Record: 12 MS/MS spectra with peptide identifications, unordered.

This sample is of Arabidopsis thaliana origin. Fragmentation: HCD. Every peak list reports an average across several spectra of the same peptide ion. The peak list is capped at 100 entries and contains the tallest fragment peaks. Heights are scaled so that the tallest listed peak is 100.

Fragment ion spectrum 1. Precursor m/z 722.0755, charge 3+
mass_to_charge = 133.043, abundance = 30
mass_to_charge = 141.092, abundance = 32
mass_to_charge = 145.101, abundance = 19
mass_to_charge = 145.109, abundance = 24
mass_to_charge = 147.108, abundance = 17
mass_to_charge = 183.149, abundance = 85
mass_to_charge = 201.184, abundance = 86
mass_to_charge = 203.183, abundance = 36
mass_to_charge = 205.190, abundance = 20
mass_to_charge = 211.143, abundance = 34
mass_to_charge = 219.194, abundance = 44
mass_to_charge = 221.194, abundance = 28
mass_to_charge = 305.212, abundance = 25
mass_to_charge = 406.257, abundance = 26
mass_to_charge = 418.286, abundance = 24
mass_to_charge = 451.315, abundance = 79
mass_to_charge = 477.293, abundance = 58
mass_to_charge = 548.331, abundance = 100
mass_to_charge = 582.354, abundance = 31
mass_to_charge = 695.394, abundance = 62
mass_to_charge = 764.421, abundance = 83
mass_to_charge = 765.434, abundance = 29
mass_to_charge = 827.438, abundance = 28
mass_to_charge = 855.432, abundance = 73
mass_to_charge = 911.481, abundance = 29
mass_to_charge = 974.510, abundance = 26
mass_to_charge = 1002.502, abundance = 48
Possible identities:
#1 (itraq8)-TAAFC(cam)FPIISGIMK(itraq8) (prob. 99%)
Peak annotations: 548.331 b3 | 183.149 internal PI-CO | 451.315 y1 | 855.432 b5 | 695.394 b4 | 477.293 b2 | 1002.502 b6 | 211.143 internal PI | 582.354 y2 | 133.043 imm(C(cam)) | 827.438 a5 | 406.257 b1 | 974.510 a6 | 305.212 intact tag

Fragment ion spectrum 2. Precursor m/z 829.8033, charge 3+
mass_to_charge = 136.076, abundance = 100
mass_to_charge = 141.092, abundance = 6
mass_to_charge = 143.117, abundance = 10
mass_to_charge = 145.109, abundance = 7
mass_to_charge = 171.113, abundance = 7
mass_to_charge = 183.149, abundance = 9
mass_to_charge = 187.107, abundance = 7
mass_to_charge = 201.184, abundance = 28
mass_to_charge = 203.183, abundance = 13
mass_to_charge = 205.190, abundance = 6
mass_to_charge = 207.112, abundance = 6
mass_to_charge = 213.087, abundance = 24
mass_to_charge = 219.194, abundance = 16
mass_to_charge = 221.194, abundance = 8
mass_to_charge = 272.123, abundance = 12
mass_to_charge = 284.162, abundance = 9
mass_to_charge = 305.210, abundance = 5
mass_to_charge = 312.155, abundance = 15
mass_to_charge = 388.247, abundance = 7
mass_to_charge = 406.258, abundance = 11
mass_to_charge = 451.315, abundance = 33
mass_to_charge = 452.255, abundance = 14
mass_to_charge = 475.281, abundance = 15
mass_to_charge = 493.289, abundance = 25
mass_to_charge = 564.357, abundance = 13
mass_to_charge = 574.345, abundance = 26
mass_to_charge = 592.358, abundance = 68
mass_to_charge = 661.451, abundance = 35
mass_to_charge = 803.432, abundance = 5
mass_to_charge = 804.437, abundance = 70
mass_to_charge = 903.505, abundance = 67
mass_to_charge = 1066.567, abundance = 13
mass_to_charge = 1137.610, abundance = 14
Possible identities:
#1 (itraq8)-TSVPDVYAVGDVATFPLK(itraq8) (prob. 99%)
Peak annotations: 136.076 imm(Y) | 804.437 b5 | 592.358 b3 | 903.505 b6 | 661.451 y3 | 451.315 y1 | 574.345 b3-H2O | 493.289 b2 | 213.087 internal PD | 475.281 b2-H2O | 312.155 internal VPD | 1137.610 b8 | 564.357 a3 | 1066.567 b7 | 272.123 internal VGD | 406.258 b1 | 143.117 internal AV-CO | 284.162 internal SVP | 187.107 internal SV | 171.113 internal AV | 305.210 intact tag

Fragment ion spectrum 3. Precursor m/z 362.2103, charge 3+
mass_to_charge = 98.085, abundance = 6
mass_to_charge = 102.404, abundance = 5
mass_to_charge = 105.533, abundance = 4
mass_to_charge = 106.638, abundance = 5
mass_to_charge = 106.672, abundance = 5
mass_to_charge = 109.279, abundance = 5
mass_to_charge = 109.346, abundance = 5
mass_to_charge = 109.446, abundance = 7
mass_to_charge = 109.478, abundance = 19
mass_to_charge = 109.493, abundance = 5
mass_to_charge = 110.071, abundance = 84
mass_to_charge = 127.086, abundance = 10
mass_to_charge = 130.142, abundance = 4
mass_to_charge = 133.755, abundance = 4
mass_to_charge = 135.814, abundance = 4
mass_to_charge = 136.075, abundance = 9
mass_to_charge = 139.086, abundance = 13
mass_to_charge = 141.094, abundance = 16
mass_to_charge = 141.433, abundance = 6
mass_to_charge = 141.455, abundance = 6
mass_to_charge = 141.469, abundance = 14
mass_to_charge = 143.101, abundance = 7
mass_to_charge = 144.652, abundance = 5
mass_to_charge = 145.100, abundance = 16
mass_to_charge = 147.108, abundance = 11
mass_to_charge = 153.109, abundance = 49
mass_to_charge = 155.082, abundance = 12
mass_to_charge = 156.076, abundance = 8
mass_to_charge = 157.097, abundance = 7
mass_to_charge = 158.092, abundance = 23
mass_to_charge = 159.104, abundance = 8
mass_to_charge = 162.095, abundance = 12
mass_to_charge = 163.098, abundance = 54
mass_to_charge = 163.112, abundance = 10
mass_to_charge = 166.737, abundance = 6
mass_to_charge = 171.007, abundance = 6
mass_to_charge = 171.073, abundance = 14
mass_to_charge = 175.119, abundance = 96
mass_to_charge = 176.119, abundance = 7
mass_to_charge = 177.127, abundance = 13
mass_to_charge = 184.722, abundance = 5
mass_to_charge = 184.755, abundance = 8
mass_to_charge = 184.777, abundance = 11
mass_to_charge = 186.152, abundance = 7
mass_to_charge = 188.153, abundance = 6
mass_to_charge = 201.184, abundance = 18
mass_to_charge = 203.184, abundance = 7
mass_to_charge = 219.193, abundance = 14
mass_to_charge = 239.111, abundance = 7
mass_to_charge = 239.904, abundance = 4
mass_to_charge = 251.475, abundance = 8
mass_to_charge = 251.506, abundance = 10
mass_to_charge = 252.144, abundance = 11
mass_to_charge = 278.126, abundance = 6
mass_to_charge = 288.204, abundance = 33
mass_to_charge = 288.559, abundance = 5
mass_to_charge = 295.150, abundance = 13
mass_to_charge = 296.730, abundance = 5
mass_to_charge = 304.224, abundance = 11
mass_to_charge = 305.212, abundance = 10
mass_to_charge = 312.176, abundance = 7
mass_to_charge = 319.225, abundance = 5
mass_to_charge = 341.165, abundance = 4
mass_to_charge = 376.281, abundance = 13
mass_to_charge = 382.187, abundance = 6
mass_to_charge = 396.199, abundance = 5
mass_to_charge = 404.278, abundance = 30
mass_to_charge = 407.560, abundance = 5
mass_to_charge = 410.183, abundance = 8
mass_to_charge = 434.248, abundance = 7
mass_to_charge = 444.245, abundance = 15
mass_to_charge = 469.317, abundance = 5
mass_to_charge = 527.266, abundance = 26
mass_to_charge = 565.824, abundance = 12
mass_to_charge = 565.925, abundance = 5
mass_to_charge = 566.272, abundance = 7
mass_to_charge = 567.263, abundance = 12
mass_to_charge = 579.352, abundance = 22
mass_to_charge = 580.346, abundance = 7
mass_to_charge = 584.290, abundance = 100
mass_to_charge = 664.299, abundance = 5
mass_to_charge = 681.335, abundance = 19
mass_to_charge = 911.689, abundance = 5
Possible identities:
#1 (itraq8)-VPGGGTHR (prob. 99%)
Peak annotations: 584.290 y6 | 175.119 y1 | 110.071 imm(H) | 404.278 b1 | 527.266 y5 | 158.092 y1-NH3 | 681.335 y7 | 295.150 y2-NH3 | 376.281 a1 | 567.263 y6-NH3 | 305.212 intact tag | 312.176 y2 | 176.119 y1 isotope | 566.272 y6-H2O | 396.199 y3-NH3 | 664.299 y7-NH3 | 341.165 y7++

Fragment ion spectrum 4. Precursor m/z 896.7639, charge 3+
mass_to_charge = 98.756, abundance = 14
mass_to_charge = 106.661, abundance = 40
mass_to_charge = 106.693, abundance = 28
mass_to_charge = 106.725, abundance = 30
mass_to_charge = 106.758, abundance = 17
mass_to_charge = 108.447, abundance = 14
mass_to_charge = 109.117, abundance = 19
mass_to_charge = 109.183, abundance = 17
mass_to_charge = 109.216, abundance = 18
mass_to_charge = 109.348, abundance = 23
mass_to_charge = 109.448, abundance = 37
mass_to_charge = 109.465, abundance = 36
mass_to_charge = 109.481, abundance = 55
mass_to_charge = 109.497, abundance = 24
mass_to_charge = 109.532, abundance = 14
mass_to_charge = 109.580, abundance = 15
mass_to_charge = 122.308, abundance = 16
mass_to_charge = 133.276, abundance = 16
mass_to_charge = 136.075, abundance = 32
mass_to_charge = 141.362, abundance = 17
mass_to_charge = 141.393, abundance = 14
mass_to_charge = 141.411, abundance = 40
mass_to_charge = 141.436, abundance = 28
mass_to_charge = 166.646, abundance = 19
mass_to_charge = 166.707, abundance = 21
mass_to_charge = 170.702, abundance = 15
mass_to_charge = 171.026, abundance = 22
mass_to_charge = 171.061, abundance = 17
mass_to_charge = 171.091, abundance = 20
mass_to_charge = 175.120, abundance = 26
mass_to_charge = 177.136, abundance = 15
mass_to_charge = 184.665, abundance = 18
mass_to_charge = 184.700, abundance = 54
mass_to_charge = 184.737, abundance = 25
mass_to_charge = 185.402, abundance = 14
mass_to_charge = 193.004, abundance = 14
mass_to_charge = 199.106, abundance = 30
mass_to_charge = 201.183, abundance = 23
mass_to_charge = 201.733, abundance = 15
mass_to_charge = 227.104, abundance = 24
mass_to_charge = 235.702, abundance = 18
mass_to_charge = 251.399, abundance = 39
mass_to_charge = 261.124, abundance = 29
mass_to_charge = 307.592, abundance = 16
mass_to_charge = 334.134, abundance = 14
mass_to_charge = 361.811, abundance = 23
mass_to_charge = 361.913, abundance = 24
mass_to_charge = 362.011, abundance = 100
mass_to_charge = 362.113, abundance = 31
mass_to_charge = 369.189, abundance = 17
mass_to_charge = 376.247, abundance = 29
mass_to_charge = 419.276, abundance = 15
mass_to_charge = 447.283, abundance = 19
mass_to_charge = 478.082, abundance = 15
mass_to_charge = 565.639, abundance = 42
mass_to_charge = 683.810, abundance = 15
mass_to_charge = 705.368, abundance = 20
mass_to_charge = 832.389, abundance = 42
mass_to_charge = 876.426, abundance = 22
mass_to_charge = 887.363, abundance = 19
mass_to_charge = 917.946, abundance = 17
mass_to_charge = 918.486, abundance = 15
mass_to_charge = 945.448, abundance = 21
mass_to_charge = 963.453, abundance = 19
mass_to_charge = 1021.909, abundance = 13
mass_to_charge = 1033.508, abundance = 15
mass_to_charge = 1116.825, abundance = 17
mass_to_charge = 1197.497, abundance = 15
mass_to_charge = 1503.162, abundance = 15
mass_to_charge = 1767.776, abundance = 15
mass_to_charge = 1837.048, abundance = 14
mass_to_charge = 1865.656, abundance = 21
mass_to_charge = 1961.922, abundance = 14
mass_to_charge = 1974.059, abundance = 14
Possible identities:
#1 (itraq8)-AAEEGNSIPEYDYLPYFYSR (prob. 90%)
Peak annotations: 832.389 y6 | 136.075 imm(Y) | 376.247 b1 | 175.120 y1 | 876.426 b6 | 705.368 b4 | 963.453 b7 | 447.283 b2

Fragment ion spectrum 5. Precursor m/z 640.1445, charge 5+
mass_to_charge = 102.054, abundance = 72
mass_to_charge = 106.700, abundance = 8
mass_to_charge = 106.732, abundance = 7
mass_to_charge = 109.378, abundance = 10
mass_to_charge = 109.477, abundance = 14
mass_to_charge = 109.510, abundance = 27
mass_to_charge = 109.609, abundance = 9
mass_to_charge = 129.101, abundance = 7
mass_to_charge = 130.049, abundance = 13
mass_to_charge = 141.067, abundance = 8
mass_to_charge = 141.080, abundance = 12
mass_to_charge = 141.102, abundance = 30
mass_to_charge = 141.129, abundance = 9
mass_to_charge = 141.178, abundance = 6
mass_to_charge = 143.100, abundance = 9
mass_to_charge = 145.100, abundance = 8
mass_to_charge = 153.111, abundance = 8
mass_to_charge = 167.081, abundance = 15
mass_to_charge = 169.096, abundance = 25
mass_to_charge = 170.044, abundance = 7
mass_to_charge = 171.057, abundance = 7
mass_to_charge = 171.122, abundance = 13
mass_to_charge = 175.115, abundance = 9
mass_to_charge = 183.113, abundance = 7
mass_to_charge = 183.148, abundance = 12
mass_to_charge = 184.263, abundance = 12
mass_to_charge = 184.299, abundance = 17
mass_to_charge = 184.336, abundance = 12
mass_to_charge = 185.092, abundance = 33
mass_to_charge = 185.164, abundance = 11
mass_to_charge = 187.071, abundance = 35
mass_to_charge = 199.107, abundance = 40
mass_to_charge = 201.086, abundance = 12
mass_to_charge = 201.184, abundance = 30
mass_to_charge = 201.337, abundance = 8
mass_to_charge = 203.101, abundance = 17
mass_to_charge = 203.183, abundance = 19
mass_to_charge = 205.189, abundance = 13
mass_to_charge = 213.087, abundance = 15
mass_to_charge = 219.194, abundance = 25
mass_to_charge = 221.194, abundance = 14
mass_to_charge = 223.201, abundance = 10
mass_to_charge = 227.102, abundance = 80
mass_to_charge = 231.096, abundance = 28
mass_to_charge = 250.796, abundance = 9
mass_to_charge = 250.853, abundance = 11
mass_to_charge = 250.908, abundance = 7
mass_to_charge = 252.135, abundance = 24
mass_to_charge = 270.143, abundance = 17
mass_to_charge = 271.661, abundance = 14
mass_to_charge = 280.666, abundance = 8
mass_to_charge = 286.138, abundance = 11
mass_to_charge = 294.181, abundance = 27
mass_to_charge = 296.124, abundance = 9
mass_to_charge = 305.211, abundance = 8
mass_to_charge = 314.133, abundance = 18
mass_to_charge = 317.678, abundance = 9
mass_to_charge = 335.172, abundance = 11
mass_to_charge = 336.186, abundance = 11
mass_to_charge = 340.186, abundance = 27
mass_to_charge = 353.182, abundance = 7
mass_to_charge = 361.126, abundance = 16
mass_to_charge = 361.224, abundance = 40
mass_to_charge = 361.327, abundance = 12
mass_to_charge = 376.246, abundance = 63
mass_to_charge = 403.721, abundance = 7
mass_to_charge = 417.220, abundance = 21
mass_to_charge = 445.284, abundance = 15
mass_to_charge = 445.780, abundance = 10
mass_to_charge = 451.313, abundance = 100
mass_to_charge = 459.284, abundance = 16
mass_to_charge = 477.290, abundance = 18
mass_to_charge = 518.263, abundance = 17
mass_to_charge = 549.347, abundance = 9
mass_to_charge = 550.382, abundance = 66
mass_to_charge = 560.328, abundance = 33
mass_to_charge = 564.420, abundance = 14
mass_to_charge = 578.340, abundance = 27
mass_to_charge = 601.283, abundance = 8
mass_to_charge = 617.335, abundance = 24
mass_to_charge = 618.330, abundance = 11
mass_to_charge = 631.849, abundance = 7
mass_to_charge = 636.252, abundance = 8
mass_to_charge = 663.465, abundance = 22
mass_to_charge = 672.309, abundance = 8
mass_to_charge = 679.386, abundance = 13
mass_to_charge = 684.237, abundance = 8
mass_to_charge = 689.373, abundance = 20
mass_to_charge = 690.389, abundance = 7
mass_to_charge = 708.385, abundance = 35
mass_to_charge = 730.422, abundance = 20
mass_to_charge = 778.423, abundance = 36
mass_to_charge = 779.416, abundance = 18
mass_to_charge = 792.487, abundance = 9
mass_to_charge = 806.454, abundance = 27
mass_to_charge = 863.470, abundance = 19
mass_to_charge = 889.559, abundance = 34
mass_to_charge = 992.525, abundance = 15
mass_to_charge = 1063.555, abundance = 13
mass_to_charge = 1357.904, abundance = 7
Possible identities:
#1 (itraq8)-ATTEVGEAPATTTEAETTELPEIVK(itraq8) (prob. 99%)
Peak annotations: 451.313 y1 | 102.054 imm(E) | 550.382 y2 | 376.246 b1 | 889.559 y5 | 560.328 b3-H2O | 340.186 internal ELP | 806.454 b5 | 578.340 b3 | 252.135 internal PAT-H2O | 663.465 y3 | 689.373 b4-H2O | 863.470 b6 | 477.290 b2 | 270.143 internal PAT | 459.284 b2-H2O | 445.284 y5++ | 1063.555 b8 | 286.138 internal EVG | 445.780 y5++ isotope | 601.283 internal PATTTE | 305.211 intact tag

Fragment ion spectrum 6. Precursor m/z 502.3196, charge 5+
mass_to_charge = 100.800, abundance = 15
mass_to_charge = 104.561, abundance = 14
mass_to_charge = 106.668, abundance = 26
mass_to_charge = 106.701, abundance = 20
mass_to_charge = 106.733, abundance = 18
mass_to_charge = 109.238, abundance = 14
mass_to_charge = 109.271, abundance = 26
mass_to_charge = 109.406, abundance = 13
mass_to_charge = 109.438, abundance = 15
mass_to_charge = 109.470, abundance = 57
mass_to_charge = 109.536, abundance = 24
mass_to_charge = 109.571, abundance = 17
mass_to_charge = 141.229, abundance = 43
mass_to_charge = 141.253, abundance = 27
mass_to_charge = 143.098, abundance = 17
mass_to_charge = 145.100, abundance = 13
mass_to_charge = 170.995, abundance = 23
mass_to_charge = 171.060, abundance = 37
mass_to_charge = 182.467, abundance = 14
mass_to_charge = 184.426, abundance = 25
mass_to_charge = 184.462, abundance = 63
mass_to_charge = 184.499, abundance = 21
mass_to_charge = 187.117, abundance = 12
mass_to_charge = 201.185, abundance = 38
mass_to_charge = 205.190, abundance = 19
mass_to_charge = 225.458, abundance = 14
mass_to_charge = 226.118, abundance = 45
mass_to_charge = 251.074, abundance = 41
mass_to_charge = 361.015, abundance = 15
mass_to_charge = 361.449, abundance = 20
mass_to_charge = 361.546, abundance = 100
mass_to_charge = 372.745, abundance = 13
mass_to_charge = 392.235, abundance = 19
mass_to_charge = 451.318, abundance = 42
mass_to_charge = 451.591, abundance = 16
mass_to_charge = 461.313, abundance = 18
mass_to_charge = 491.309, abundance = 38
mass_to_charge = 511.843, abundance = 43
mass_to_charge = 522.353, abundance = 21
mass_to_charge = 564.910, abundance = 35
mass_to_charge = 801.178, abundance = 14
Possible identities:
#1 (itraq8)-SVVK(itraq8)LEAPQLAQIAK(itraq8) (prob. 90%)
Peak annotations: 511.843 b4++ | 451.318 y1 | 491.309 b2 | 522.353 y2 | 392.235 b1

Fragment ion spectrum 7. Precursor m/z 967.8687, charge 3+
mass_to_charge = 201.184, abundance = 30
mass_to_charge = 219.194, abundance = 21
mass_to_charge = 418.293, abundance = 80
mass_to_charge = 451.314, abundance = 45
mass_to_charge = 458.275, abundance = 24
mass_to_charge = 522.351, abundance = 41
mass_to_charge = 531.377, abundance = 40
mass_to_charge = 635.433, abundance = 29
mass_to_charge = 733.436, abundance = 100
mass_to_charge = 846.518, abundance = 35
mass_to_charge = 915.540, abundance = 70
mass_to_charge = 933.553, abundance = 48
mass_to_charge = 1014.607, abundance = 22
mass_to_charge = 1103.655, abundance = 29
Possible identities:
#1 (itraq8)-IISDISVAVESGEFDTEGLLAK(itraq8) (prob. 90%)
Peak annotations: 733.436 b4 | 418.293 b1 | 915.540 b6-H2O | 933.553 b6 | 451.314 y1 | 522.351 y2 | 531.377 b2 | 846.518 b5 | 1103.655 b8 | 635.433 y3 | 1014.607 b7-H2O

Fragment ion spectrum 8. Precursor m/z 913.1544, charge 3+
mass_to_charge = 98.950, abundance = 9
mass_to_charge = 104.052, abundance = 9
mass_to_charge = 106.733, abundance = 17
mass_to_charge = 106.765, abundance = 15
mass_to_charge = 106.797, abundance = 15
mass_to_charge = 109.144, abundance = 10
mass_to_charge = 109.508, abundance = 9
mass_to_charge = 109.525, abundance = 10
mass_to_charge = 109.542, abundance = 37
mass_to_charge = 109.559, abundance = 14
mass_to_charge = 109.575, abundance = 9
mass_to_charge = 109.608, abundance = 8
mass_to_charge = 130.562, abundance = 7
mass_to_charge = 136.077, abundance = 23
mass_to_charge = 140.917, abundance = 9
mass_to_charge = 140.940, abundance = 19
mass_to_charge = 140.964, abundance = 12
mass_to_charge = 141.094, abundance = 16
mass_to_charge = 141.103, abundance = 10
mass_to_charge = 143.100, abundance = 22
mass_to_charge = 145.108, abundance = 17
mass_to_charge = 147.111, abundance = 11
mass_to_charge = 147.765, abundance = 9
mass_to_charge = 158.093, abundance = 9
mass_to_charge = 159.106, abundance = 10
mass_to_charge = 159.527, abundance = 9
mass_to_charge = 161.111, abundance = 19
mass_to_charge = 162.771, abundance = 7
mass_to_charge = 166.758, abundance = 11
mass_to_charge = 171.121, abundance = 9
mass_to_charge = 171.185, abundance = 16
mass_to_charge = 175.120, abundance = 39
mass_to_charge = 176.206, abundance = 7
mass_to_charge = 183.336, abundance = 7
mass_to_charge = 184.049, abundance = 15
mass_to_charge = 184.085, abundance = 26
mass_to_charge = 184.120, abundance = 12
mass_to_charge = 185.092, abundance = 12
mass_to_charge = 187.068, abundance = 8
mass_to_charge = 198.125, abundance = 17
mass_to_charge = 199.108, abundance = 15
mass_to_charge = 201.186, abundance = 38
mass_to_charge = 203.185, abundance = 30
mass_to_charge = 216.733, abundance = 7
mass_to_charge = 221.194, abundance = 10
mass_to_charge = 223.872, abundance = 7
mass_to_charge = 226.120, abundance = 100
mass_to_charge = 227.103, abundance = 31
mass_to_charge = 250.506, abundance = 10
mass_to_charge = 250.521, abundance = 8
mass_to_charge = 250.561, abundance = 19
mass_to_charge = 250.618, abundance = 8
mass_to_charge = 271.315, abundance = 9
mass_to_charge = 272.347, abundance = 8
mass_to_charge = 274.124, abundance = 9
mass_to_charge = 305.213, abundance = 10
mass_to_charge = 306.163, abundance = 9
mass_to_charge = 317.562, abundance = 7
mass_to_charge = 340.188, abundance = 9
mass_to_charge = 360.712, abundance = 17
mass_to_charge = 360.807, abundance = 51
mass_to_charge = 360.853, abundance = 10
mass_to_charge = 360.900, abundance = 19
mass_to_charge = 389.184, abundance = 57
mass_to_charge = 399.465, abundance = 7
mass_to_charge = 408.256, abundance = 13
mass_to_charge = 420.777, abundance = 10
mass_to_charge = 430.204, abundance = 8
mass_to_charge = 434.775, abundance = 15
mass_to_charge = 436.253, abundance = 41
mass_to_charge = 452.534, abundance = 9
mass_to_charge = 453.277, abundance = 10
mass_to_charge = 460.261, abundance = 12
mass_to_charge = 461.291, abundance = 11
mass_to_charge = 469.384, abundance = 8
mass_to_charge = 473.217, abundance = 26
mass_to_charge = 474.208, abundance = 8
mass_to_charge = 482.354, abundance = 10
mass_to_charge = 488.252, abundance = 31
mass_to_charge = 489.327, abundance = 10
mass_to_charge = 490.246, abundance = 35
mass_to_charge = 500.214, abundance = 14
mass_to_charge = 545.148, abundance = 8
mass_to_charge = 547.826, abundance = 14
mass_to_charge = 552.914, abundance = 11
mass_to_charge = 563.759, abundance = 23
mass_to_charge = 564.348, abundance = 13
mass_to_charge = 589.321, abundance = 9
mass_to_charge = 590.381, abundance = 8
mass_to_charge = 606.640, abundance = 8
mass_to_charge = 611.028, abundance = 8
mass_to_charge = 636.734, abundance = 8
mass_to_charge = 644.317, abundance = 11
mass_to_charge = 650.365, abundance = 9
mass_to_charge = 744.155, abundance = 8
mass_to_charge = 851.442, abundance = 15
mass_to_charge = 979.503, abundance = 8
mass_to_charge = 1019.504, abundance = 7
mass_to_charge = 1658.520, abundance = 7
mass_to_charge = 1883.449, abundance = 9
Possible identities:
#1 (itraq8)-MK(itraq8)PELC(cam)FFPQYVVPSMR (prob. 99%)
Peak annotations: 436.253 b1 | 175.120 y1 | 490.246 y4 | 473.217 y4-NH3 | 136.077 imm(Y) | 434.775 b2++ | 851.442 y7 | 547.826 b4++ | 408.256 a1 | 305.213 intact tag | 589.321 y5 | 306.163 y2 | 158.093 y1-NH3 | 104.052 imm(M) | 979.503 y8

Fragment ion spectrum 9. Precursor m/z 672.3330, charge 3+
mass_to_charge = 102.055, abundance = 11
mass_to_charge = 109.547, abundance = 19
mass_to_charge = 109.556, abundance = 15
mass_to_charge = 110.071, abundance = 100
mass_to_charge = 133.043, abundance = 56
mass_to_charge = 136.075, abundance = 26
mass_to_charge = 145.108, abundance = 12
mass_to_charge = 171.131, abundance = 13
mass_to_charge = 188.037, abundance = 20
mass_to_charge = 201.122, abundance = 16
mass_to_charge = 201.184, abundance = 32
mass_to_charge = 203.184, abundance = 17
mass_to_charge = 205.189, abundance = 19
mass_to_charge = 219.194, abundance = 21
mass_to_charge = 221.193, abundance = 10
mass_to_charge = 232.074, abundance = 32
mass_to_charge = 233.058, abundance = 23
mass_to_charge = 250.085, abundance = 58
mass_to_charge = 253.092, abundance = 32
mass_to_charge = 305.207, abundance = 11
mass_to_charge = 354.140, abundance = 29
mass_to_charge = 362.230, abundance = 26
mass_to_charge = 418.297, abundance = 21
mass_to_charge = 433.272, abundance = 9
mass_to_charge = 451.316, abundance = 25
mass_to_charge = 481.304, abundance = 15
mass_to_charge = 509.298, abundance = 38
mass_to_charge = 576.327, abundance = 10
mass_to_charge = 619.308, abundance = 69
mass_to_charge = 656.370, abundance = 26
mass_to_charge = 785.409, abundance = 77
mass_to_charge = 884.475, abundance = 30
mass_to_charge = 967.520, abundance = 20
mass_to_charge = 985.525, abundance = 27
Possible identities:
#1 (itraq8)-GFFEVTHDISNLTC(cam)A (prob. 99%)
Peak annotations: 110.071 imm(H) | 785.409 b4 | 619.308 b8++ | 250.085 y2 | 133.043 imm(C(cam)) | 509.298 b2 | 253.092 internal HD | 232.074 y2-H2O | 884.475 b5 | 354.140 internal THD | 985.525 b6 | 362.230 b1 | 656.370 b3 | 967.520 b6-H2O | 201.122 internal VT | 481.304 a2 | 305.207 intact tag | 102.055 imm(E)

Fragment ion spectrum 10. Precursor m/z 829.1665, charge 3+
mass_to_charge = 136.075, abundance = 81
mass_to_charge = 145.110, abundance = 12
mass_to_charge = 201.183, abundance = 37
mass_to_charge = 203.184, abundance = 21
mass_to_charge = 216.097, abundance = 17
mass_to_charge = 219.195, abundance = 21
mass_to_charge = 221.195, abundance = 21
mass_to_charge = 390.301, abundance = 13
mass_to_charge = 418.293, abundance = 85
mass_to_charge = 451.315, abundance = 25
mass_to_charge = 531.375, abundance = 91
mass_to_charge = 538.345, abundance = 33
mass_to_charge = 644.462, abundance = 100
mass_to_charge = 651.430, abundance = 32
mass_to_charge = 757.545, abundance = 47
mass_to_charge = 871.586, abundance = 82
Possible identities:
#1 (itraq8)-ILLLNYIGGSTNTGILSK(itraq8) (prob. 90%)
Peak annotations: 644.462 b3 | 531.375 b2 | 418.293 b1 | 871.586 b5 | 136.075 imm(Y) | 757.545 b4 | 538.345 y2 | 651.430 y3 | 451.315 y1 | 216.097 internal TN | 390.301 a1

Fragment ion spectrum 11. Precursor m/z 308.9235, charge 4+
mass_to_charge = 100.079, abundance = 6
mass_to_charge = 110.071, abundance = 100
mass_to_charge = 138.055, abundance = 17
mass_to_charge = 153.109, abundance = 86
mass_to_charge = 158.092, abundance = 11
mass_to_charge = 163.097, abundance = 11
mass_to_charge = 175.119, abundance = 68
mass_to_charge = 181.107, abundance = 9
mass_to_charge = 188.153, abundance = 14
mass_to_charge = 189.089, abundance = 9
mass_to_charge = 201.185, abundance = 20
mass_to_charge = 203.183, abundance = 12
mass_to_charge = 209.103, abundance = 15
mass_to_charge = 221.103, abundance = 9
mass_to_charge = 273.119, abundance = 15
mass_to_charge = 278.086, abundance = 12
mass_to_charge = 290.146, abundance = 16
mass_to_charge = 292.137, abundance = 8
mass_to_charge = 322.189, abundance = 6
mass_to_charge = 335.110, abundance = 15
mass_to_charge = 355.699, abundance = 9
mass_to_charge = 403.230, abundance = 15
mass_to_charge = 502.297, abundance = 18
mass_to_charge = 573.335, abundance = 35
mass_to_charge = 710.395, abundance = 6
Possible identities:
#1 (itraq8)-AM(ox)HAVIDR (prob. 99%)
Peak annotations: 110.071 imm(H) | 175.119 y1 | 573.335 y5 | 502.297 y4 | 290.146 y2 | 403.230 y3 | 273.119 y2-NH3 | 209.103 internal HA | 158.092 y1-NH3 | 355.699 y6++ | 181.107 internal HA-CO | 710.395 y6

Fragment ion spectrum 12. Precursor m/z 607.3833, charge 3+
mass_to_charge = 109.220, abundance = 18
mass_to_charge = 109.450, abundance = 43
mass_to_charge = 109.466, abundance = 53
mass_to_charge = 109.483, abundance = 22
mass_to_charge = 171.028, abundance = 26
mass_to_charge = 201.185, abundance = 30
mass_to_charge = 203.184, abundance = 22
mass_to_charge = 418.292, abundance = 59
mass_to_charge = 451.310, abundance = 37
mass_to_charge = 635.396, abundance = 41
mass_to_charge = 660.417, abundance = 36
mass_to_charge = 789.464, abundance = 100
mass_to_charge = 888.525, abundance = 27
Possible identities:
#1 (itraq8)-ILEEVAIIPSK(itraq8) (prob. 99%)
Peak annotations: 789.464 b4 | 418.292 b1 | 635.396 y3 | 451.310 y1 | 660.417 b3 | 888.525 b5